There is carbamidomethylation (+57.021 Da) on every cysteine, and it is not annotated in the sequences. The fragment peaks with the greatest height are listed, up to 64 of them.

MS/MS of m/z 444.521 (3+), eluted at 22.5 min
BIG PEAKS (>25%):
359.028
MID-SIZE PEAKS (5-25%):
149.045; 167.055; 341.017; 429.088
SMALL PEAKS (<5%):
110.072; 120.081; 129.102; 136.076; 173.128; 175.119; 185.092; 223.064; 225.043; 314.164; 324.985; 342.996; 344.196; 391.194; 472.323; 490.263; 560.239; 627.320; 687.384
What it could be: {"DPDDFDHVTDR": "90%"}
Mods: none
Calculated mass: 1330.5426 Da
Bonds covered: 5 of 10
Observed mass: 1330.541 Da
Residues the ladder does not order: D1-P2, D3-D6, T9-D10
Peak assignments: 175.119 (y1), 391.194 (y3), 490.263 (y4), 627.320 (y5), 314.164 (y5^2), 560.239 (y9^2), 185.092 (a2), 110.072 (H immonium), 120.081 (F immonium)

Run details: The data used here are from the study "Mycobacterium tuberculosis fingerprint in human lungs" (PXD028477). Species listed for the study: Homo sapiens and Mycobacterium tuberculosis H37Rv. The protein sample was treated with trypsin for digestion. The mass spectrometer used for acquisition was Q Exactive HF-X.